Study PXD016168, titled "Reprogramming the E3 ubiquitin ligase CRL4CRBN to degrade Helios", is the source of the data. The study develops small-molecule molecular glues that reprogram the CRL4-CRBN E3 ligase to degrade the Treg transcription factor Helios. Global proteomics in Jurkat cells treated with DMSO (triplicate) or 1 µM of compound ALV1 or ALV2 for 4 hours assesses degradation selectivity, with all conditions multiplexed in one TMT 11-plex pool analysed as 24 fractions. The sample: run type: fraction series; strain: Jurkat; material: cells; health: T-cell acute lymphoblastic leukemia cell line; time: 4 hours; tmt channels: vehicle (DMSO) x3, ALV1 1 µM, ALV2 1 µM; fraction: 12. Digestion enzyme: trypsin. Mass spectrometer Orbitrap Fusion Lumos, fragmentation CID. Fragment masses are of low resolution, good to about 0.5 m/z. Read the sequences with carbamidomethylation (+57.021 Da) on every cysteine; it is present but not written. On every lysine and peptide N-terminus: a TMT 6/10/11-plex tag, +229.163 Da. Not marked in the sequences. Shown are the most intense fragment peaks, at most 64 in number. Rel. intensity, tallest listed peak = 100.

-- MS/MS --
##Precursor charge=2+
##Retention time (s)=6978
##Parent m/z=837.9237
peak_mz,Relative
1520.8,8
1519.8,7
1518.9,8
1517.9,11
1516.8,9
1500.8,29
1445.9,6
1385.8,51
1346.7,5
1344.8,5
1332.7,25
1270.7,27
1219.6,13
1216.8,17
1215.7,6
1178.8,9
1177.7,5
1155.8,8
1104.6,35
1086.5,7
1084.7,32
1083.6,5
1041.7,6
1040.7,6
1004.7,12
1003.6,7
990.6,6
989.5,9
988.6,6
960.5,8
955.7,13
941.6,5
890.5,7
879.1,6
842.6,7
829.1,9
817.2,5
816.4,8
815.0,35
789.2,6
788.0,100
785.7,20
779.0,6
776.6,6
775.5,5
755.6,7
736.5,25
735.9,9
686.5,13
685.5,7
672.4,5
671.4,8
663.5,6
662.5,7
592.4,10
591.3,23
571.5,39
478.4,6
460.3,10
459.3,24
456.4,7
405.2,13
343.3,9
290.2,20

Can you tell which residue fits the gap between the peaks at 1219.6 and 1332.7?
The observed gap, 113.1, agrees with the residue mass of leucine or isoleucine (L/I), 113.1.

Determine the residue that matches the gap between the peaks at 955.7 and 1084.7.
Observed 129.0, residue mass 129.0, matched to glutamate (E).

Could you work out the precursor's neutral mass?
A neutral mass of 1673.833 Da follows from (m/z − 1.00728) × 2.

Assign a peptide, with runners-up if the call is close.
{"ILDS(+27.99)VGIEADDDR": "90%"}

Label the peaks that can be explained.
y2 290.2, y3 405.2, y5 591.3, y8 890.5, y9 989.5, y10 1104.6, y11 1219.6, y12 1332.7, b1 343.3, b2 456.4, b3 571.5, b4 686.5, b5 785.7, b6 842.6, b7 955.7, b8 1084.7, b9 1155.8, b10 1270.7, b11 1385.8, b12 1500.8, y7-NH3 816.4, y10-H2O 1086.5, p-H2O 2+ 829.1, y5 iso1 592.4, y9 iso1 990.6